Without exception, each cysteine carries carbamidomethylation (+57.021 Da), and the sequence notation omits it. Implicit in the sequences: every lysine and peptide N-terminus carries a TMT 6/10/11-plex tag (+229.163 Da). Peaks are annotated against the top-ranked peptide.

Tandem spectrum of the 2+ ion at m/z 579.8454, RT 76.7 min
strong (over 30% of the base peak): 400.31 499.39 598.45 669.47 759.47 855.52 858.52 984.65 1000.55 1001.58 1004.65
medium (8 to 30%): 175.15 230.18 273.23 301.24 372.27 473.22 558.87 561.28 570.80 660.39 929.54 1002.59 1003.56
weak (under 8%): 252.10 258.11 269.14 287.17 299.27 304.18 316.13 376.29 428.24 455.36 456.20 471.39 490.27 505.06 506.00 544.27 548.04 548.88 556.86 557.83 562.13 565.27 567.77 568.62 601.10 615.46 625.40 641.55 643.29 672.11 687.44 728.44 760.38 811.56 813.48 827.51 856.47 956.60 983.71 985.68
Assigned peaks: b5 (669.47); b7 (984.65); y7 (858.52); b4 (598.45); b3 (499.39); y6 (759.47); b6 (855.52); b2 (400.31); p-H2O^2+ (570.80); b1 (301.24); y5 (660.39); y1 (175.15); y4 (561.28); y3-NH3 (473.22); a1 (273.23); a2 (372.27); y2-NH3 (287.17); y3 (490.27); y4-NH3 (544.27); a7 (956.60); y4 M+1 (562.13); a3 (471.39); b7 M+1 (985.68); b6 M+1 (856.47); y5-NH3 (643.29); y6 M+1 (760.38); y2 (304.18)
Putative peptide: AVVVAWER
Assignment confidence: secure
Not ruled out: none
Calculated mass: 1157.6760 Da | Precursor mass error: +0.2 ppm | Explained intensity: 65% | Bond coverage: 7 of 7 | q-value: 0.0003 | Protein match: Vacuolar protein sorting-associated protein 16 homolog (VPS16, Q9H269) | Protein positions: 280-287

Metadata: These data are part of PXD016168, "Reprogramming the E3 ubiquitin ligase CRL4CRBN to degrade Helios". organism=Homo sapiens. Sample details: run type: fraction series; strain: Jurkat; material: cells; health: T-cell acute lymphoblastic leukemia cell line; time: 4 hours; tmt channels: vehicle (DMSO) x3, ALV1 1 µM, ALV2 1 µM; fraction: 9. Peptides were generated by digestion with trypsin. Mass spectrometer Orbitrap Fusion Lumos, fragmentation CID. Fragment masses are of low resolution, good to about 0.5 m/z.